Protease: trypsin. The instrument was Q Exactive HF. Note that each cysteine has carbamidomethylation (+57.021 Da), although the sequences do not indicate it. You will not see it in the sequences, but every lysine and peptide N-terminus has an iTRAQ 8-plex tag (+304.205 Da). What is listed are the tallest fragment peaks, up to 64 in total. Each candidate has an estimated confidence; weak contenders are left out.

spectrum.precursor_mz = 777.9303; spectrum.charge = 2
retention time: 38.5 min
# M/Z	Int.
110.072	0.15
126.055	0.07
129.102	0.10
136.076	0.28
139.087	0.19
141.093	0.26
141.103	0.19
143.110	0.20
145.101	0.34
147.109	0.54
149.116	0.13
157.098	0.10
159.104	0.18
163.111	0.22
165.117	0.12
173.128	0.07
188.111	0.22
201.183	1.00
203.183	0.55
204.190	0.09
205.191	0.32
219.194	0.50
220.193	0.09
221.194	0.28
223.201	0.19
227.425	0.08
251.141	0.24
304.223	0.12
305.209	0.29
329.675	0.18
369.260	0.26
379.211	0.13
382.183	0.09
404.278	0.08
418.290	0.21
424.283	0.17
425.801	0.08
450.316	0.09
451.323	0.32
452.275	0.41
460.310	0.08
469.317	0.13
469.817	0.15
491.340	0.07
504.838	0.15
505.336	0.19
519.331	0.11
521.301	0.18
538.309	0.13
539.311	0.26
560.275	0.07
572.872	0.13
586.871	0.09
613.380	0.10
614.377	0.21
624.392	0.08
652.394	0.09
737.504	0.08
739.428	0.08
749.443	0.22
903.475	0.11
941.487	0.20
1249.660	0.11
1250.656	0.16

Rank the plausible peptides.
1. FSISSDYK (almost certain)

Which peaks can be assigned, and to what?
y1 = 451.323, y2 = 614.377, y5 = 903.475, b1 = 452.275, b2 = 539.311, b3 = 652.394, b4 = 739.428, b6 = 941.487, b2-H2O = 521.301, a1 = 424.283, a3 = 624.392, imm. Y = 136.076

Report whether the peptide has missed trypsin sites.
Count: 0.

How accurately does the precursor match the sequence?
The theoretical value, m/z 777.9348, yields a relative error of -5.8 ppm.

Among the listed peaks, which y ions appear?
y1, y2 and y5.